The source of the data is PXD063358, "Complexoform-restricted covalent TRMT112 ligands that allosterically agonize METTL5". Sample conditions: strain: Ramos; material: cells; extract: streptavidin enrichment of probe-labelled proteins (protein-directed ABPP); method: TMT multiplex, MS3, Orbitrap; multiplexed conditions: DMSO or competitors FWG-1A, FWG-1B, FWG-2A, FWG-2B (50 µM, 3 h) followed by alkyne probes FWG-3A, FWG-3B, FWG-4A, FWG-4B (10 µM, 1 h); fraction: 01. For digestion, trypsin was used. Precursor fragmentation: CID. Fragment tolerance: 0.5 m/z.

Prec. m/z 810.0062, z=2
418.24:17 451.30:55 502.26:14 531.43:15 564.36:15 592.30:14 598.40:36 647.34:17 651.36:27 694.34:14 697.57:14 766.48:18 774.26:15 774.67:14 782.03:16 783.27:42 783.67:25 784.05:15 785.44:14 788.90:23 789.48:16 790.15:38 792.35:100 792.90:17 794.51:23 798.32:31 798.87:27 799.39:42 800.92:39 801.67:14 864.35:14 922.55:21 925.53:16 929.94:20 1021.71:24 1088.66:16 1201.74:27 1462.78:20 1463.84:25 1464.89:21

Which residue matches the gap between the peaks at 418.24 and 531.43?
The peaks are 113.19 apart, matching leucine or isoleucine (L/I) with residue mass 113.08.

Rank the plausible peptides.
(tmtpro)-LLYDIVFK(tmtpro) (prob. 0.99)

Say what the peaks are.
b1 at 418.24 | y1 at 451.30 | b2 at 531.43 | y2 at 598.40 | b3 at 694.34 | y3 at 697.57 | parent-18^2 at 800.92 | b5 at 922.55 | y5 at 925.53 | b6 at 1021.71 | y6 at 1088.66 | y7 at 1201.74

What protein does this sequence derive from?
Nuclear autoantigen Sp-100 (SP100, P23497), residues 48 to 55.

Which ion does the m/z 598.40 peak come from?
Identity of m/z 598.40: y2 - the last 2 residues (FK), charge 1+.